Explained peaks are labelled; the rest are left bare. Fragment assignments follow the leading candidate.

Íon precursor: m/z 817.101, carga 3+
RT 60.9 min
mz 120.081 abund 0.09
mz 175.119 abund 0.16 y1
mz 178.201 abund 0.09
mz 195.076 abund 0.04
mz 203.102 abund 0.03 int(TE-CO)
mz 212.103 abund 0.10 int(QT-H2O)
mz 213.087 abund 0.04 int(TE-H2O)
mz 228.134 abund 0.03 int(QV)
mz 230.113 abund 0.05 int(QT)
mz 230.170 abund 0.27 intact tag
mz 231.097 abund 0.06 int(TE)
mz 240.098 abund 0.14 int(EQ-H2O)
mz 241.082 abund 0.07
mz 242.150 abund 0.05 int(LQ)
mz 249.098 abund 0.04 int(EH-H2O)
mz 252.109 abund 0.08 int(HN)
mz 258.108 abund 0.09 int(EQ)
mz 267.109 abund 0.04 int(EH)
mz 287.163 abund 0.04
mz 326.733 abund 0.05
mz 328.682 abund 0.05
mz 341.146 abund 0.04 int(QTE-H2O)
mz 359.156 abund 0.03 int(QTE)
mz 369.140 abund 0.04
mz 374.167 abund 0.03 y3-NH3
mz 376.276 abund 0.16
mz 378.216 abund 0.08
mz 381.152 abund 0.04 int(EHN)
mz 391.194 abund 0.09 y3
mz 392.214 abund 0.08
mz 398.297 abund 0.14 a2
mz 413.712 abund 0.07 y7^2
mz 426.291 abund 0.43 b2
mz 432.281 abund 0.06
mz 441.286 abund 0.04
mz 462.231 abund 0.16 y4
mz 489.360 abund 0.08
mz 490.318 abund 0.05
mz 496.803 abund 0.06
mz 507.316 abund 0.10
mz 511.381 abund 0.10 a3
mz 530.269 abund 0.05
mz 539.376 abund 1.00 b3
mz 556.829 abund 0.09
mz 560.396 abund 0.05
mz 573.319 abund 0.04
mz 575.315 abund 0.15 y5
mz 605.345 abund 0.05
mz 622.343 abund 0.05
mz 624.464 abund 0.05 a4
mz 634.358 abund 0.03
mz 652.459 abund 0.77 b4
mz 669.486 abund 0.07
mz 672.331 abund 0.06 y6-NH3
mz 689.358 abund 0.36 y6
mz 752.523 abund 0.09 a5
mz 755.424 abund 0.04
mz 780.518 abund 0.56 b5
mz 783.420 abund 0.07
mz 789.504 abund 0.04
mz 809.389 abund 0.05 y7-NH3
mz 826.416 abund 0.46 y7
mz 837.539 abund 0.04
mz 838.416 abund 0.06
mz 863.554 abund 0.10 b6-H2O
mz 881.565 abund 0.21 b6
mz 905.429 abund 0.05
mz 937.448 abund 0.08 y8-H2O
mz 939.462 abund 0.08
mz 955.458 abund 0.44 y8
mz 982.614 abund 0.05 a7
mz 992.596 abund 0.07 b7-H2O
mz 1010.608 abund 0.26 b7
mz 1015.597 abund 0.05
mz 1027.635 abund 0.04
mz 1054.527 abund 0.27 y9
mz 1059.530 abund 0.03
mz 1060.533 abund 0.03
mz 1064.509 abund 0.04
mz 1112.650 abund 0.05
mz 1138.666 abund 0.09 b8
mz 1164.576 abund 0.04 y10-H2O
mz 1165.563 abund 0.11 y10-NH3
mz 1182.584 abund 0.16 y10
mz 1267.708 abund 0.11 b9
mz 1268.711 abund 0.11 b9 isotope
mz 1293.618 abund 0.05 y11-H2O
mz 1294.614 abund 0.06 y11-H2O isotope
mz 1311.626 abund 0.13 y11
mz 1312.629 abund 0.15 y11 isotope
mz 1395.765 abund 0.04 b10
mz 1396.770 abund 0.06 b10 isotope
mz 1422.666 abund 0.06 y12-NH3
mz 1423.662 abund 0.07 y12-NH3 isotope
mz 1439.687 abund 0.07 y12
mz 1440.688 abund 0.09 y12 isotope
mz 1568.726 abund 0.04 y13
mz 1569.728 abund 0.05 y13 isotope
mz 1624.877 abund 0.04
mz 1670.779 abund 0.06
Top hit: [TMT6plex]-PVLLQTEQEQVEHNLASER (99%)
Chemical formula: C102[13C]4H174N29[15N]O36 | Theoretical neutral mass: 2448.2812 Da | Matched intensity: 79% | Bond coverage: 16 of 18 | Protein match: Acetyl-coenzyme A thioesterase (Acot12, Q9DBK0) | Position in protein: 126-144 | Measured neutral mass: 2448.281 Da | Residues the ladder does not order: P1-V2, S17-E18

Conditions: Species sampled: Mus musculus. Experimental condition: run type: fraction series; material: liver; genotype: Hlcs floxed; time: 24 h fasted; tmt mix: eGFP-injected control and iCre-injected Hlcs liver knockout; fraction: 13. The peptides come from proteins digested with trypsin. MS instrument: Orbitrap Fusion Lumos | fragmentation: HCD.